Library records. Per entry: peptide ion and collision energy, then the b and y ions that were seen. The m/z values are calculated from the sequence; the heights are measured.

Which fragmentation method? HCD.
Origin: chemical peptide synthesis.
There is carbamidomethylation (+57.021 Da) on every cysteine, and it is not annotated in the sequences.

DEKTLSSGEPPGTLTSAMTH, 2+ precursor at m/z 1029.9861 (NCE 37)
156.077	100	y1
245.077	9	b2
257.124	50	y2
373.172	19	b3
388.165	16	y3
459.202	17	y4
474.219	48	b4
546.234	18	y5
556.774	5	y11++
587.304	13	b5
647.282	21	y6
674.336	6	b6
760.366	10	y7
761.368	3	b7
861.413	4	y8
918.435	12	y9
947.432	10	b9
1015.488	19	y10
1112.541	86	y11
1299.606	3	b13
1385.637	4	y14

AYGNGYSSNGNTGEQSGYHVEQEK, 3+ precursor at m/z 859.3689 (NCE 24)
147.113	2	y1
235.108	24	b2
276.155	3	y2
292.129	8	b3
385.196	3	y6++
404.214	4	y3
406.172	9	b4
463.194	5	b5
466.727	1	y7++
495.238	3	y8++
533.257	9	y4
538.754	5	y9++
602.783	4	y10++
626.257	6	b6
632.325	5	y5
667.305	2	y11++
695.815	8	y12++
713.289	2	b7
746.339	9	y13++
769.384	7	y6
800.321	1	b8
803.361	5	y14++
831.871	24	y15++
888.893	22	y16++
914.364	1	b9
932.409	37	y17++
972.891	1	b19++
975.925	100	y18++
989.469	7	y8
1022.425	1	b20++
1057.457	26	y19++
1076.501	8	y9
1085.428	1	b11
1085.967	34	y20++
1142.989	10	y21++
1171.499	43	y22++
1204.559	3	y10
1215.497	1	b23++
1243.497	1	b13
1253.031	1	y23++
1333.602	1	y11
1372.540	1	b14
1390.623	3	y12
1491.671	2	y13
1500.599	1	b15
1662.735	1	y15

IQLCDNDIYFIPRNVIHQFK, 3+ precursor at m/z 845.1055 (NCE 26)
147.113	1	y1
242.150	58	b2
294.181	1	y2
355.234	10	b3
422.240	2	y3
515.265	1	b4
559.299	3	y4
569.828	8	y9++
626.370	4	y10++
630.292	1	b5
672.383	1	y5
699.904	4	y11++
781.436	9	y12++
837.978	7	y13++
859.361	1	b7
895.491	6	y14++
952.513	10	y15++
1010.026	18	y16++
1090.041	45	y17++
1146.583	100	y18++
1210.613	2	y19++
1251.732	1	y10
1561.864	1	y12

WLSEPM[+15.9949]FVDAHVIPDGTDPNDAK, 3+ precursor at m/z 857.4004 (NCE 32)
147.113	8	y1
218.150	17	y2
300.171	33	b2
333.177	4	y3
387.203	15	b3
515.228	4	y10++
516.245	4	b4
544.273	100	y5
613.298	3	b5
659.299	3	y6
665.300	6	b11++
817.369	19	y8
932.396	4	y9
1027.978	13	y19++
1029.448	63	y10
1136.015	4	y21++
1142.532	17	y11
1241.601	8	y12
1378.660	6	y13

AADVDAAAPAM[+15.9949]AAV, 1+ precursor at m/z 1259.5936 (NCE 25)
258.108	1	b3
357.177	1	b4
407.196	2	y4
472.204	2	b5
478.233	1	y5
543.241	4	b6
575.286	100	y6
614.278	11	b7
646.323	24	y7
685.315	16	b8
717.360	4	y8
782.368	2	b9
788.397	2	y9
853.405	2	b10
903.424	1	y10
1000.440	4	b11
1002.492	1	y11
1071.478	5	b12
1117.519	1	y12
1142.515	3	b13

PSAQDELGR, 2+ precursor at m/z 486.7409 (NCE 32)
175.119	8	y1
185.092	33	b2
232.140	8	y2
256.129	7	b3
345.224	12	y3
359.180	2	y6++
384.188	6	b4
438.215	2	y8++
474.267	19	y4
499.215	4	b5
589.294	29	y5
717.353	23	y6
788.390	60	y7
875.422	100	y8

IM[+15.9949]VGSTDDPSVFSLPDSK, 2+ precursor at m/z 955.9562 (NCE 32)
147.113	3	y1
234.145	32	y2
261.127	67	b2
349.172	7	y3
360.195	15	b3
417.217	9	b4
446.225	100	y4
490.258	3	y9++
559.309	14	y5
646.341	24	y6
793.409	34	y7
835.350	4	b8
892.477	4	y8
979.509	4	y9
1076.562	58	y10
1191.589	10	y11
1306.616	7	y12
1407.664	9	y13
1494.696	7	y14
1551.717	17	y15
1650.786	13	y16

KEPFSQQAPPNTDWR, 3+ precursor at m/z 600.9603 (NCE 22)
175.119	1	y1
258.145	2	b2
355.198	1	b3
359.182	3	b6++
361.198	6	y2
394.688	1	y6++
423.211	19	b7++
443.214	100	y7++
458.730	38	b8++
476.225	1	y3
478.733	4	y8++
502.266	3	b4
507.256	6	b9++
542.762	1	y9++
555.783	1	b10++
577.273	2	y4
589.298	4	b5
691.316	2	y5
717.357	5	b6
720.841	1	b13++
723.842	1	y12++
772.368	5	y13++
788.369	24	y6
836.889	1	y14++
845.415	10	b7
885.421	68	y7
916.452	45	b8
956.458	5	y8
1084.517	1	y9

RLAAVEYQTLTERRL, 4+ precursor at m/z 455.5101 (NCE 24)
132.102	4	y1
206.637	1	b4++
222.656	1	y3++
256.171	3	b5++
270.192	1	b2
287.177	1	y4++
320.692	2	b6++
337.701	4	y5++
339.533	1	y8+++
341.230	8	b3
393.888	12	y9+++
394.243	7	y6++
402.224	1	b7++
412.267	86	b4
444.304	2	y3
444.767	38	y7++
469.925	1	y11+++
508.796	55	y8++
511.335	51	b5
573.319	3	b10++
590.328	100	y9++
640.378	34	b6
654.849	68	y10++
704.383	4	y11++
803.441	2	b7

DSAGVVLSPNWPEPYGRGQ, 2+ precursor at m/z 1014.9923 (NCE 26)
147.076	3	y1
203.066	2	b2
204.098	1	y2
274.103	3	b3
331.125	48	b4
360.199	3	y3
417.220	28	y4
430.193	81	b5
529.262	60	b6
545.259	2	y9++
580.284	3	y5
642.346	35	b7
650.807	20	y11++
677.337	62	y6
694.323	14	y12++
729.378	33	b8
750.865	4	y13++
800.399	8	y14++
806.379	5	y7
826.430	1	b9
849.934	1	y15++
878.444	3	y16++
903.432	97	y8
913.447	1	b17++
913.963	2	y17++
940.473	3	b10
957.479	1	y18++
1089.511	15	y9
1126.553	13	b11
1203.554	4	y10
1300.607	100	y11
1352.648	2	b13
1387.639	53	y12
1500.723	14	y13
1599.791	4	y14

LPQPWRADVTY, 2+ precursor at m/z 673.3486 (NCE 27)
182.081	12	y1
211.144	10	b2
283.129	19	y2
339.203	12	b3
382.197	1	y3
436.255	1	b4
482.754	8	b8++
504.251	6	y8++
532.288	7	b9++
568.280	2	y9++
582.812	13	b10++
616.807	44	y10++
724.362	3	y6
778.436	1	b6
849.473	1	b7
910.442	3	y7
964.500	8	b8
1007.495	100	y8
1063.568	12	b9
1135.553	16	y9
1164.616	4	b10
1232.606	5	y10

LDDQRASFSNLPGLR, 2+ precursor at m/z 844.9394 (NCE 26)
175.119	5	y1
229.118	1	b2
442.277	6	y4
555.361	1	y5
609.341	1	y11++
624.304	1	b11++
628.305	2	b5
673.370	100	y12++
730.884	52	y13++
756.436	2	y7
786.374	1	b7
903.505	1	y8
933.442	1	b8
990.537	2	y9
1020.474	1	b9
1061.574	4	y10
1134.517	1	b10
1247.601	4	b11
1514.760	2	b14

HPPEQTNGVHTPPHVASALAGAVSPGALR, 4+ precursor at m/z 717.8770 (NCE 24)
175.119	8	y1
235.119	9	b2
257.161	3	y5++
300.677	5	y6++
510.580	5	b14+++
513.314	42	y5
543.602	8	b15+++
549.260	3	b10++
567.281	26	b16+++
596.292	27	b17+++
599.784	7	b11++
600.346	56	y6
619.971	46	b18+++
657.666	64	b19+++
681.345	82	b20+++
699.415	36	y7
700.352	75	b21+++
724.031	43	b22+++
757.054	10	b23+++
765.366	9	b14++
770.452	17	y8
786.065	13	b24+++
827.473	100	y9
898.510	53	y10
929.453	10	b18++
960.453	5	b9
985.995	13	b19++
1011.595	10	y11
1050.025	4	b21++
1082.632	3	y12
1085.543	12	b22++
1169.664	4	y13